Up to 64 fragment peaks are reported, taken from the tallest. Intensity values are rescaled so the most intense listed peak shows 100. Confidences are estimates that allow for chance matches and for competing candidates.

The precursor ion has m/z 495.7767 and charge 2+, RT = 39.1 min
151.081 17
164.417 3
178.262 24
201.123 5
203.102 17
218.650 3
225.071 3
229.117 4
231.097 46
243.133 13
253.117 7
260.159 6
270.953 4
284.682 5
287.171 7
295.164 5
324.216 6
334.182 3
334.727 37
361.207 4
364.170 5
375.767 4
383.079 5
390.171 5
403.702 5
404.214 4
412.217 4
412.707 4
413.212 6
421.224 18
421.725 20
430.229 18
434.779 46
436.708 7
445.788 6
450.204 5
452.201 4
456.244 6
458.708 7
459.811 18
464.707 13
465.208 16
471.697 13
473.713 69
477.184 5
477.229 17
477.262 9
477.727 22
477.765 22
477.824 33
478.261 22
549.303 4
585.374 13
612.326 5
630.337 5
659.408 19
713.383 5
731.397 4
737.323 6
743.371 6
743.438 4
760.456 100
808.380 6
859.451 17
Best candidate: TETGKLTQI
Certainty: firm, 99%
Competing matches: nothing close
Elemental formula: C42H75N11O16 | Monoisotopic mass: 989.5393 Da | Share of listed intensity explained: 32% | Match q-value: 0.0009 | Neutral mass: 989.539 Da
Annotated peaks:
  760.456 y7
  231.097 b2
  659.408 y6
  421.224 b8-H2O^2
  430.229 b8^2
  859.451 b8
  203.102 a2
  243.133 y2-NH3
  287.171 TGK internal
  260.159 y2
  713.383 b7-H2O
  731.397 b7
  361.207 y3

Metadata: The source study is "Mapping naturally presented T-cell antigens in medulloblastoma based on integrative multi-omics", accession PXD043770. The sample under study is from Homo sapiens. Digestion enzyme: none used. Setup: Orbitrap Fusion Lumos, CID.